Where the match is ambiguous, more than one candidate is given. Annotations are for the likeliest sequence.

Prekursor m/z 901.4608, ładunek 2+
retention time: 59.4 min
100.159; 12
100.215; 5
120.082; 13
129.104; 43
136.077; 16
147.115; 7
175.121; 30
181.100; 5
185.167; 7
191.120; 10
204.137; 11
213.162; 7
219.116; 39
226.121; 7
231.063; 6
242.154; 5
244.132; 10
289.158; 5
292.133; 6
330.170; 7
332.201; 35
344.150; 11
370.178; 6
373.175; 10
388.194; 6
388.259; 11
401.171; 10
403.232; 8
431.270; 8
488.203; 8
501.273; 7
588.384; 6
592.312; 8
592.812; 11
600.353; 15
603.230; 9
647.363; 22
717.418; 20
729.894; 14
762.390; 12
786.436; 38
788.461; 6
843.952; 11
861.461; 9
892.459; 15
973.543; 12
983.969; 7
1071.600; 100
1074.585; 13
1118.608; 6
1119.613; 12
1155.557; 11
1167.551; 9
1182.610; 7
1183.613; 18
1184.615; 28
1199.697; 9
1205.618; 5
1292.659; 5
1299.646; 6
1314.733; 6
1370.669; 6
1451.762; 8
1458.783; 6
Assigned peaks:
1071.60 → y9
786.44 → y14 2+
175.12 → y1
647.36 → y5
600.35 → y10 2+
892.46 → prec-H2O 2+
729.89 → y13 2+
762.39 → y6
344.15 → b3
843.95 → y15 2+
1155.56 → b11
244.13 → internal DK
401.17 → b4
373.18 → a4
1199.70 → y10
861.46 → y7
603.23 → b6
403.23 → y3
488.20 → b5
213.16 → internal IV
185.17 → internal IV-CO
1314.73 → y11
1458.78 → y13
231.06 → b2
Match: DDLGSDKPIVDMILDR (90%)
Modifications: none | Formula: C76H128N20O28S | Mass error: +7.9 ppm | Matched intensity: 45% | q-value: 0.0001 | Measured neutral mass: 1800.907 Da
Another precursor seems to contribute: AFIVADPGM[Oxidation]VQFGFVGK [z=2] - y1 147.12, y2 204.14, b2 219.12, b3 332.20, b4 431.27, y11 1182.61, b12 1292.66

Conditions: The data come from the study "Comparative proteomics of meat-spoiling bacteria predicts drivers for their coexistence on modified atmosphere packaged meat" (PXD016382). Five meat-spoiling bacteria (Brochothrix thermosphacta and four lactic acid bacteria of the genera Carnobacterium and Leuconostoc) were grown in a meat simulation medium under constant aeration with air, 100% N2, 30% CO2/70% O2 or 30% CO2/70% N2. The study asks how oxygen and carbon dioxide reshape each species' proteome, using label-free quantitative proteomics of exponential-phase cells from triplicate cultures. The sample: material: bacterial cells; medium: meat simulation medium; time: exponential growth phase. The protein sample was treated with trypsin for digestion. Data were collected with HCD fragmentation on Q Exactive HF-X.